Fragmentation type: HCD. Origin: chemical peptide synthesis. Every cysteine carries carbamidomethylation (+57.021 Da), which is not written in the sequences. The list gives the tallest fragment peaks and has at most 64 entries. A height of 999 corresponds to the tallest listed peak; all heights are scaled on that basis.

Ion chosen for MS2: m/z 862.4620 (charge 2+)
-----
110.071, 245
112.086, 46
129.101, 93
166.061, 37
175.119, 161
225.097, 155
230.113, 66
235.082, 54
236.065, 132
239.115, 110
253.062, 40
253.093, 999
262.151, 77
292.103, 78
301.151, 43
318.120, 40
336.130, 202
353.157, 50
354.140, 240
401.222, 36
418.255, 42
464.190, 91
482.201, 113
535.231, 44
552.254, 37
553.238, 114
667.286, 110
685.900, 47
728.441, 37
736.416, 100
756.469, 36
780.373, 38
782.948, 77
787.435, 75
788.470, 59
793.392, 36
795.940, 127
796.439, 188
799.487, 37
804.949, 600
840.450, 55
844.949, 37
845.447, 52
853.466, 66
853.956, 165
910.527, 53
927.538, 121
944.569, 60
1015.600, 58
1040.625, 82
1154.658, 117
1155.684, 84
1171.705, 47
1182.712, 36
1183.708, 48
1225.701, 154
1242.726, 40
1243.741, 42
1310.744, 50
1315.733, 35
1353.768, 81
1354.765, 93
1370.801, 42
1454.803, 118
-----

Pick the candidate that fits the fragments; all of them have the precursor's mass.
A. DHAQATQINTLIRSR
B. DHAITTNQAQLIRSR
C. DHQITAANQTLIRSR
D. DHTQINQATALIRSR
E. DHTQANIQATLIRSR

Which one? E, DHTQANIQATLIRSR.

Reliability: very strong, 99%
Interpreted peaks:
| m/z | ion |
|---|---|
| 110.071 | immonium H |
| 112.086 | immonium R-NH3 |
| 175.119 | y(1) |
| 225.097 | a(2) |
| 230.113 | internal-TQ |
| 235.082 | b(2)-H2O |
| 239.115 | internal-HT |
| 253.093 | b(2) |
| 262.151 | y(2) |
| 301.151 | internal-TQA |
| 336.130 | b(3)-H2O |
| 354.140 | b(3) |
| 401.222 | y(3)-NH3 |
| 418.255 | y(3) |
| 464.190 | b(4)-H2O |
| 482.201 | b(4) |
| 535.231 | b(5)-H2O |
| 553.238 | b(5) |
| 667.286 | b(6) |
| 685.900 | y(12)++ |
| 728.441 | y(6)-NH3 |
| 736.416 | y(13)++ |
| 780.373 | b(7) |
| 795.940 | y(14)-H2O++ |
| 796.439 | y(14)-NH3++ |
| 799.487 | y(7)-NH3 |
| 804.949 | y(14)++ |
| 853.466 | parent-H2O++ |
| 853.956 | parent-NH3++ |
| 927.538 | y(8)-NH3 |
| 944.569 | y(8) |
| 1040.625 | y(9)-NH3 |
| 1154.658 | y(10)-NH3 |
| 1171.705 | y(10) |
| 1225.701 | y(11)-NH3 |
| 1242.726 | y(11) |
| 1353.768 | y(12)-NH3 |
| 1354.765 | y(12)-NH3 isotope |
| 1370.801 | y(12) |
| 1454.803 | y(13)-NH3 |